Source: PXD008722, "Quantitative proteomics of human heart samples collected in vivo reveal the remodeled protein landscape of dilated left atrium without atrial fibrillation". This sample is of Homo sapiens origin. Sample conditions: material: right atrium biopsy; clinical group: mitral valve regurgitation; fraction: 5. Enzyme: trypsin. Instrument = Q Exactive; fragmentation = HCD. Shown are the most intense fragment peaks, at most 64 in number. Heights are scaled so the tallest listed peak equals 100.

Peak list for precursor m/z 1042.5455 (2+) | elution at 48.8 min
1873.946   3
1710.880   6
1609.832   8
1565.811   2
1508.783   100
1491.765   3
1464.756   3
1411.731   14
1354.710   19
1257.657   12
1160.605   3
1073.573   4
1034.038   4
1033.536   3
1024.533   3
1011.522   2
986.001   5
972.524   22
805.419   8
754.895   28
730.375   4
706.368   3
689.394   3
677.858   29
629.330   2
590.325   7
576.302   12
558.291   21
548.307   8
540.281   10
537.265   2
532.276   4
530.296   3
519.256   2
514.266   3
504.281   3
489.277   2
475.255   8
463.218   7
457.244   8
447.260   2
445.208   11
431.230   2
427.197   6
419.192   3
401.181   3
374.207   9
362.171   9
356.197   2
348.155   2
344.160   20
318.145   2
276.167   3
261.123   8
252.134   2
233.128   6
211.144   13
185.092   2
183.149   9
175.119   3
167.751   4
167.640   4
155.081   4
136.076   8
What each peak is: y1+ (175.119), y2+ (276.167), y4+ (489.277), y5+ (590.325), y6+ (689.394), y8+ (972.524), y9+ (1073.573), y10+ (1160.605), y11+ (1257.657), y11++ (629.330), y12+ (1354.710), y12++ (677.858), y13+ (1411.731), y13++ (706.368), y14+ (1508.783), y14++ (754.895), y15+ (1609.832), y15++ (805.419), y16+ (1710.880), y17+ (1873.946), y18++ (986.001), b2+ (211.144), b3+ (374.207), b4+ (475.255), b5+ (576.302), b7+ (730.375), b10+ (1011.522), y14-NH3+ (1491.765), b3-H2O+ (356.197), b4-H2O+ (457.244), b5-H2O+ (558.291), a2+ (183.149), a4+ (447.260), a5+ (548.307), prec-H2O++ (1033.536), prec-NH3++ (1034.038), PG internal (155.081), PS internal (185.092), PY-CO internal (233.128), PGP internal (252.134), PY internal (261.123), PYT-H2O internal (344.160), PYT internal (362.171), PYTT internal (463.218), PGPPST internal (537.265), imm. Y (136.076)
Candidate: LPYTTPGPPSTPWVTNVTR
Reliability: near certain
Other possibilities: n/a
Mods: none | Calculated mass: 2083.0738 Da | Mass error: +1.3 ppm | Intensity explained: 87% | Backbone bonds with an ion: 16 of 18 | From protein: Titin (TTN, Q8WZ42) | Species: Homo sapiens | Observed mass: 2083.076 Da